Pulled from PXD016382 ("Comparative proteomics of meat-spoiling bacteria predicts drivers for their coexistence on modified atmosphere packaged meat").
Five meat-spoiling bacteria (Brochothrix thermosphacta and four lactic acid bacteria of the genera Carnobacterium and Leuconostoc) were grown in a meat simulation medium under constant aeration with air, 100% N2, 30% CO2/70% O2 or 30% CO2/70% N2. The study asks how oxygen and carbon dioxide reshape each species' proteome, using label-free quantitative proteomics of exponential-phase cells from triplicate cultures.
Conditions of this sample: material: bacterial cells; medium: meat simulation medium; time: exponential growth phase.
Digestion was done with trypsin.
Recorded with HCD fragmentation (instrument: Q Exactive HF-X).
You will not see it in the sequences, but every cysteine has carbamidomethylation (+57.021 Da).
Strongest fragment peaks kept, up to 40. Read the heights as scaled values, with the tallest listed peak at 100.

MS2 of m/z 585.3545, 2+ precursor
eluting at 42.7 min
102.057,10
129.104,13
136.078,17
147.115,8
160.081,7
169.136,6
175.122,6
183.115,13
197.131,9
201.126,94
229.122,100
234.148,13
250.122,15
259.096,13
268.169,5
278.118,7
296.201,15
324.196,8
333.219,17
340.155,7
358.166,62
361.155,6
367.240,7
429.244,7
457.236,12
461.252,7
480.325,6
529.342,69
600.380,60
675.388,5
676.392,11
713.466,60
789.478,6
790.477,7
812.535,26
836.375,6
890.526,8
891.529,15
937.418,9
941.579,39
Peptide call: VEEVIAPVVSK (0.90)
Modified residues: none
Monoisotopic mass: 1168.6703 Da
Intensity explained: 81%
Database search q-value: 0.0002
Precursor neutral mass: 1168.694 Da
Ion assignments: 102.057 = Imm-E, 129.104 = y1-H2O, 147.115 = y1, 169.136 = int(PV-CO), 197.131 = int(PV), 201.126 = a2, 229.122 = b2, 234.148 = y2, 259.096 = int(EE), 268.169 = int(APV), 296.201 = int(PVV), 333.219 = y3, 340.155 = b3-H2O, 358.166 = b3, 367.240 = int(APVV), 429.244 = a4, 457.236 = b4, 529.342 = y5, 600.380 = y6, 713.466 = y7, 812.535 = y8, 941.579 = y9